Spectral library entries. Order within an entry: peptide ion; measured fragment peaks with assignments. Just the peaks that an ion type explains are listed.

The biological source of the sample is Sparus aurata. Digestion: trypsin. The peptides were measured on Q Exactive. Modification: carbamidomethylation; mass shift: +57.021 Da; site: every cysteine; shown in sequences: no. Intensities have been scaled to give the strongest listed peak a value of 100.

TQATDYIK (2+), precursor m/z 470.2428
(74.061,56) a1; (84.045,12) imm. Q-NH3; (84.081,19) imm. K-NH3; (86.097,100) imm. L/I; (101.071,12) imm. Q;
(129.102,20) y1-H2O; (130.086,21) y1-NH3; (136.075,50) imm. Y; (147.113,27) y1; (202.118,4) a2;
(212.103,4) b2-H2O; (230.113,19) b2; (260.196,9) y2; (270.108,4) internal-ATD-H2O; (288.118,10) internal-ATD;
(301.149,4) b3; (380.145,6) internal-TDY; (423.260,4) y3; (451.183,8) internal-ATDY; (639.334,5) y5;
(710.370,11) y6
Assignment confidence: confident, 99%

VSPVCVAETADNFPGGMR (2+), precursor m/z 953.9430
(133.043,4) imm. C(cam); (169.097,5) b2-H2O; (169.133,31) internal-PV-CO; (175.119,10) y1; (185.091,6) internal-SP;
(197.128,15) internal-PV; (232.111,15) internal-VC-CO; (260.106,15) internal-VC; (266.149,27) b3-H2O; (284.160,10) b3;
(331.143,9) internal-CVA; (355.233,5) a4; (357.158,46) internal-PVC; (365.218,10) b4-H2O; (383.229,6) b4;
(420.201,5) y4; (444.190,5) internal-SPVC; (456.227,21) internal-PVCV; (460.186,6) internal-CVAE; (500.229,7) y5-NH3;
(515.262,5) a5; (517.253,66) y5; (527.264,9) internal-PVCVA; (543.259,16) b5; (642.329,5) b6;
(656.302,8) internal-PVCVAE; (664.321,14) y6; (778.366,38) y7; (893.392,19) y8; (964.429,41) y9;
(1065.475,47) y10; (1177.501,5) y11-NH3; (1194.518,54) y11; (1247.551,8) y12-H2O; (1265.555,100) y12;
(1364.618,37) y13; (1524.650,34) y14; (1623.707,5) y15
Assignment confidence: confident, 99%

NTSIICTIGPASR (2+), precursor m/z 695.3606
(188.103,19) a2; (199.072,26) b2-NH3; (216.098,52) b2; (285.119,54) b3-H2O; (398.202,33) b4-H2O;
(487.262,46) y5; (600.344,20) y6; (701.389,30) y7; (861.422,91) y8; (974.501,100) y9;
(1087.591,26) y10
Assignment confidence: confident, 99%